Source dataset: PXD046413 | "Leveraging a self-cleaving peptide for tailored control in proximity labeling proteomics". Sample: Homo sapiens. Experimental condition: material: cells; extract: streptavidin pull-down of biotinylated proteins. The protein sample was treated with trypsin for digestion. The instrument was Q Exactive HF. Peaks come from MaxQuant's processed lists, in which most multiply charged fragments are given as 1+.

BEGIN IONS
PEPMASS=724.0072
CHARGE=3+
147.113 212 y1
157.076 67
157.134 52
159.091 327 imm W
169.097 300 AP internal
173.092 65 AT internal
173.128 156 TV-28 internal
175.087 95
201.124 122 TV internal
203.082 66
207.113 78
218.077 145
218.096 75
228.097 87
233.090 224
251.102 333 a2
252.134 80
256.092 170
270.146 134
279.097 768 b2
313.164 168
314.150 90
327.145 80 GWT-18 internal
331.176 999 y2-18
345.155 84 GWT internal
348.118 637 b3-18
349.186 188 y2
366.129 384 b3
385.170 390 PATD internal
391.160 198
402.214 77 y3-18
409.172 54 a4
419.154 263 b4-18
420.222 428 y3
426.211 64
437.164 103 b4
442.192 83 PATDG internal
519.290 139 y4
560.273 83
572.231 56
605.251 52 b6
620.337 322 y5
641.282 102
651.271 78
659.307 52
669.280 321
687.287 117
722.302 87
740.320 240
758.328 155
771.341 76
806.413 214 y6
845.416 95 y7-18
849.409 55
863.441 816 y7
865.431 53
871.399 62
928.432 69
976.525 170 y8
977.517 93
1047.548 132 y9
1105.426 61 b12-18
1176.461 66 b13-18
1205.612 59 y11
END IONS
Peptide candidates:
  YDSAPATDGSGTALGWTVAW[Oxidation]K [good]
Modifications: oxidation on W20
Elemental formula: C97H140N24O33
Theoretical neutral mass: 2169.0015 Da
Bond coverage: 14 of 20
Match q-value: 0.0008
Protein: Streptavidin (P22629)
Protein positions: 84-104
Neutral mass: 2169.000 Da